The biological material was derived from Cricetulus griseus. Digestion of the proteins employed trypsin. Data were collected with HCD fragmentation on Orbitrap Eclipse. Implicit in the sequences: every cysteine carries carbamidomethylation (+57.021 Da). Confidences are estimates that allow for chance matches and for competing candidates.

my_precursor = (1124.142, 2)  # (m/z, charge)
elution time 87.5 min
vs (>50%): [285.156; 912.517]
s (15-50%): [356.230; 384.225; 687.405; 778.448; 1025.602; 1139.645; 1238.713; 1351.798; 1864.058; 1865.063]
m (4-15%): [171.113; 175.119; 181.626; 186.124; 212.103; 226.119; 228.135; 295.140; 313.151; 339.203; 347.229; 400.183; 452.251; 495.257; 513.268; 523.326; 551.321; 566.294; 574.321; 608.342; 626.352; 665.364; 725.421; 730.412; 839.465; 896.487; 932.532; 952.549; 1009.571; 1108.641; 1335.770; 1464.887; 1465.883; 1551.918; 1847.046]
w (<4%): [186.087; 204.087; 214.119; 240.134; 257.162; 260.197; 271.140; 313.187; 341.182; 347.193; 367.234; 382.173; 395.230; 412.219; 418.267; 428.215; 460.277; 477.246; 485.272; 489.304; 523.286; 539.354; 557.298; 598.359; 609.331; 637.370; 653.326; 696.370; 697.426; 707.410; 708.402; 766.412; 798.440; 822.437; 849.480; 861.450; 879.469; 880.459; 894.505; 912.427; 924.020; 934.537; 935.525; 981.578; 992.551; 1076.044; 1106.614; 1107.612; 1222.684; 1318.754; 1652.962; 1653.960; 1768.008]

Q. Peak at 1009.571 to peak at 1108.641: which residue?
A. The step is 99.070; valine (V) has residue mass 99.068 and matches it.

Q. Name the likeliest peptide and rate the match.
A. VANVPNTSLLVNIPQPTAASLK
Match confidence: near certain, 99%

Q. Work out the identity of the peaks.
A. b2 = 171.11, internal AN = 186.09, internal NV-CO = 186.12, internal PN = 212.10, internal NV = 214.12, internal PQ = 226.12, internal NI = 228.14, a3 = 257.16, y2 = 260.20, b3 = 285.16, internal PNT-H2O = 295.14, internal PNT = 313.15, internal IPQ = 339.20, internal PTAA = 341.18, y3 = 347.23, a4 = 356.23, b4 = 384.23, internal PNTS = 400.18, internal VPNT = 412.22, y4 = 418.27, internal PTAAS = 428.22, y5 = 489.30, internal PQPTA = 495.26, internal PNTSL = 513.27, internal PQPTAA = 566.29, internal PNTSLL = 626.35, y7 = 687.41, b7 = 696.37, y8-NH3 = 798.44, y9-H2O = 894.51, b9 = 896.49, y9 = 912.52, y18-NH3(2+) = 924.02, y18(2+) = 932.53, a10 = 981.58, b10-NH3 = 992.55, b10 = 1009.57, y10 = 1025.60, b11 = 1108.64, y11 = 1139.65, b12 = 1222.68, y12 = 1238.71, b13 = 1335.77, y13 = 1351.80, y14 = 1464.89, y14 13C = 1465.88, y15 = 1551.92, y16 = 1652.96, y16 13C = 1653.96, y18-NH3 = 1847.05, y18 = 1864.06, y18 13C = 1865.06

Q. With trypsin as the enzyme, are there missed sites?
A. None.

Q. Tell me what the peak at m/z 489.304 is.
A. Identity of m/z 489.304: y5 - the last 5 residues (AASLK), charge 1+.

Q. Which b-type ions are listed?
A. b2, b3, b4, b7, b9, b10, b11, b12 and b13.